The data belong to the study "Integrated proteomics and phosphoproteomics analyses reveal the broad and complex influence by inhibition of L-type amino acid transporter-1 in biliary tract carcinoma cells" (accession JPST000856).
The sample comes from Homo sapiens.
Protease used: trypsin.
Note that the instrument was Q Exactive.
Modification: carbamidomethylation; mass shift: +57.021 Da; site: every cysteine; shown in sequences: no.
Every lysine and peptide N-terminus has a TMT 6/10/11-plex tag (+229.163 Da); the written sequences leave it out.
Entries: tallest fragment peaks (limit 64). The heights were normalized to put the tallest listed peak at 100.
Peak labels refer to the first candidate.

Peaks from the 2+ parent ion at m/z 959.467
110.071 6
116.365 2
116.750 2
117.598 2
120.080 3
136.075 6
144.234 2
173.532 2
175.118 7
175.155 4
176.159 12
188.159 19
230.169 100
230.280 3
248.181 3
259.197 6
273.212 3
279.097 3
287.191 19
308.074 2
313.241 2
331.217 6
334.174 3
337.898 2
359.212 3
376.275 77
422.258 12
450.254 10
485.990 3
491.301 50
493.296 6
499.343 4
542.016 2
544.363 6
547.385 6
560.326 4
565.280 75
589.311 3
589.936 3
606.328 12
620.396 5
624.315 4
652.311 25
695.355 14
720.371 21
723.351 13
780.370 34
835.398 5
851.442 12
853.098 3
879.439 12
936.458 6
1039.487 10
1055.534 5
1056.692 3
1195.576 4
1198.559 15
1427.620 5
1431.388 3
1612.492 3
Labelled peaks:
immonium F	120.080
immonium Y	136.075
intact tag	230.169
a1	259.197
internal-YD	279.097
b1	287.191
y1	376.275
a2	422.258
b2	450.254
y2	491.301
b3	565.280
y3	606.328
a4	624.315
b4	652.311
a5	695.355
y5	720.371
b5	723.351
b6	780.370
y6	835.398
a7	851.442
b7	879.439
b8	936.458
y8	1039.487
y10	1195.576
b10	1198.559
b13	1427.620
Putative peptide: GYDSAGVGFDGGN[Deamidated]DK, 99%
Elemental formula: C77[13C]8H126N18[15N]2O30 | Calculated mass: 1916.9158 Da | Cleavages seen: 13 of 14 | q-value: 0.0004 | From protein: Glutamine--fructose-6-phosphate aminotransferase [isomerizing] 1 (GFPT1, Q06210) | Residues: 34-48 | Species: Homo sapiens | Neutral mass: 1916.919 Da | Order not fixed by the main ion series: none